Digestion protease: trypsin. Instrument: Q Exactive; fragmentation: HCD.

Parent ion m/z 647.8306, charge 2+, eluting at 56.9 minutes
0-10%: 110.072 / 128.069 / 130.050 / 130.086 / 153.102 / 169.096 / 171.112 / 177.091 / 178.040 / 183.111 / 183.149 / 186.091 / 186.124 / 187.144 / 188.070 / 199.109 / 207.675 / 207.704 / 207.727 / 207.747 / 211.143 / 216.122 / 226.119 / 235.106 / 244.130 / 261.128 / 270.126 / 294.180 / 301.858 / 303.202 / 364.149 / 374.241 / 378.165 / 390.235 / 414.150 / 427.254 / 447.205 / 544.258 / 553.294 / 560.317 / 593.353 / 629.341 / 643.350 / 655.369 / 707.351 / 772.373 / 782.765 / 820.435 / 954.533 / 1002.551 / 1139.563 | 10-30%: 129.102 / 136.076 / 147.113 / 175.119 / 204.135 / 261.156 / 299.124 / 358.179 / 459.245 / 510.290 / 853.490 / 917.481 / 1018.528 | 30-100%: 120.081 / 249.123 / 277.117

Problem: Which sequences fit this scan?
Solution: FETPLM(+15.99)WLNK (0.99)

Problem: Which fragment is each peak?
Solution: 120.08 [imm F]; 249.12 [a2]; 277.12 [b2]; 129.10 [y1-H2O]; 917.48 [y7]; 853.49 [y7-CH4SO]; 261.16 [y2]; 1018.53 [y8]; 147.11 [y1]; 358.18 [internal-PLM(+15.99)]; 459.25 [y7++]; 560.32 [y4]; 183.15 [internal-PL-CO]; 211.14 [internal-PL]; 643.35 [y5-CH4SO]; 130.09 [y1-NH3]; 544.26 [internal-PLM(+15.99)W]; 954.53 [y8-CH4SO]; 378.17 [b3]; 707.35 [y5]; 374.24 [y3]; 244.13 [y2-NH3]; 261.13 [internal-LM(+15.99)]; 820.44 [y6]; 171.11 [internal-TP-CO]; 447.21 [internal-LM(+15.99)W]; 199.11 [internal-TP]

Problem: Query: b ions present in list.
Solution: b2 and b3.

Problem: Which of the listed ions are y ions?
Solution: y1, y2, y3, y4, y5, y6, y7 and y8.